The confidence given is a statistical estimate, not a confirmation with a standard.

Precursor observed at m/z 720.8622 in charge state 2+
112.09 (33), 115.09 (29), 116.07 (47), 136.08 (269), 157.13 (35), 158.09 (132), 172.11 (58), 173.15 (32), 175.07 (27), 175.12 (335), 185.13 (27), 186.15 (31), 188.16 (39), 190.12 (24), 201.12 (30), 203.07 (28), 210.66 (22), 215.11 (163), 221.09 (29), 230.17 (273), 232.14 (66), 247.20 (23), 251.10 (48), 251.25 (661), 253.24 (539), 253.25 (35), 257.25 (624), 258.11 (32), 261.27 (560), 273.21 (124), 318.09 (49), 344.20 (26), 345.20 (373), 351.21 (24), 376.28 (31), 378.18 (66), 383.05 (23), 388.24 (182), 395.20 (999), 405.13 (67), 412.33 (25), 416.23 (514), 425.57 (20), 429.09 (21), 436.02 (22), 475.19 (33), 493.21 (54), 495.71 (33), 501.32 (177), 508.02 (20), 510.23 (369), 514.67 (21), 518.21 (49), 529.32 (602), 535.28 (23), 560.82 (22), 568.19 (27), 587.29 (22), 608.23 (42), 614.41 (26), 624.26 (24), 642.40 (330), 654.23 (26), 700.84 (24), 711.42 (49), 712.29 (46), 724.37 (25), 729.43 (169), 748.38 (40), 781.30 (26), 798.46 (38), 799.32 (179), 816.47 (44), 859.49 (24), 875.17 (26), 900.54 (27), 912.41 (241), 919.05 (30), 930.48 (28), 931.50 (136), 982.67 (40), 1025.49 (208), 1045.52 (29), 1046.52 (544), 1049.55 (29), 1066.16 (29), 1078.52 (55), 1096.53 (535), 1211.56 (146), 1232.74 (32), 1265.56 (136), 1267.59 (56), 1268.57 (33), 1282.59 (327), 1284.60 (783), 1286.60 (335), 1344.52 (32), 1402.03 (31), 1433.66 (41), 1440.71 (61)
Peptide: (tmt)-DAILSSDDYGR
Confidence: very high
Next best: -
Molecular formula: C58[13C]4H98N15[15N]O23
Precursor error: +0.2 ppm
Intensity explained: 57%
From protein: Spectrin alpha (MGAL_10B045158, A0A8B6D810)
Species: Mytilus galloprovincialis
Precursor neutral mass: 1439.710 Da
Stretches of unproven order: none
Matched peaks: 395.20 = y3, 529.32 = b3, 1046.52 = b8, 1096.53 = y10, 416.23 = b2, 345.20 = b1, 510.23 = y4, 175.12 = y1, 642.40 = b4, 230.17 = intact tag, 136.08 = imm. Y, 912.41 = y8, 1025.49 = y9, 388.24 = a2, 799.32 = y7, 501.32 = a3, 729.43 = b5, 215.11 = y2-NH3, 931.50 = b7, 158.09 = y1-NH3, 405.13 = internal SSDD, 232.14 = y2, 378.18 = y3-NH3, 1440.71 = p, 1078.52 = y10-H2O, 493.21 = y4-NH3, 318.09 = internal SDD, 711.42 = b5-H2O, 712.29 = y6, 816.47 = b6, 608.23 = y5-NH3, 798.46 = b6-H2O, 157.13 = internal AI-CO, 112.09 = imm. R-NH3, 201.12 = internal LS, 221.09 = internal YG, 203.07 = internal SD, 185.13 = internal AI, 175.07 = internal SS, 614.41 = a4

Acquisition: organism=Mytilus galloprovincialis. Enzyme used for proteolysis: trypsin. The mass spectrometer was LTQ Orbitrap Elite.